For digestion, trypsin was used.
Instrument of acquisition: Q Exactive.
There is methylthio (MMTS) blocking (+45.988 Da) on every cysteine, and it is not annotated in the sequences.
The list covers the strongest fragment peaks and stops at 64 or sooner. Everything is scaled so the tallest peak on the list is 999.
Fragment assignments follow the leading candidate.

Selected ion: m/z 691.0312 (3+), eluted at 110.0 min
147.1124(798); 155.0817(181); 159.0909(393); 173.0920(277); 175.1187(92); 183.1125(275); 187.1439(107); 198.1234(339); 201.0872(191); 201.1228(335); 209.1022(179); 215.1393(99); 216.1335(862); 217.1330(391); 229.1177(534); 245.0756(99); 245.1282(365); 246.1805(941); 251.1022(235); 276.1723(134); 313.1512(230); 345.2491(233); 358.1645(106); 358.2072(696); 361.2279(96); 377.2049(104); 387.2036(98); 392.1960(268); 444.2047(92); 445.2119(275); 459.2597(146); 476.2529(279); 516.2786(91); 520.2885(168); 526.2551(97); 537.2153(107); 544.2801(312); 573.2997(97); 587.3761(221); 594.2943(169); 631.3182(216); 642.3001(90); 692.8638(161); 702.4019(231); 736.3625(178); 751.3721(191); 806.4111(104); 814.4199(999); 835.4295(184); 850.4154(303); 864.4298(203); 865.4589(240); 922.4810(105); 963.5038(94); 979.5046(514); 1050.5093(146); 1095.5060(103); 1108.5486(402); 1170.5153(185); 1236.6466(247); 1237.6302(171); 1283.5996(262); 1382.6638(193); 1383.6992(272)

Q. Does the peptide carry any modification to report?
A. Nope.

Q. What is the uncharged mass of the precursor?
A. Evaluating 3 × (m/z − 1.00728) gives 2070.072 Da.

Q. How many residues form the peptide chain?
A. 17 residues in total.

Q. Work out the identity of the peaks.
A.
- y1, 147.1124
- y2, 246.1805
- y3, 345.2491
- y5, 587.3761
- y6, 702.4019
- y7, 865.4589
- y8, 979.5046
- y9, 1108.5486
- y10, 1236.6466
- y11, 1383.6992
- y13²⁺, 814.4199
- b2, 229.1177
- b7, 835.4295
- a2, 201.1228
- int(PFF), 392.1960
- int(KPFF), 520.2885

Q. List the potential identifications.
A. LDSKPFFKENYDELVVK
Match confidence: almost certain
Competing matches: nothing close

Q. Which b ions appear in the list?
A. b2 and b7.

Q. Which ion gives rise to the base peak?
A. The peak at m/z 814.4199 is assigned to y13²⁺, which represents the last 13 residues (PFFKENYDELVVK), charge 2+.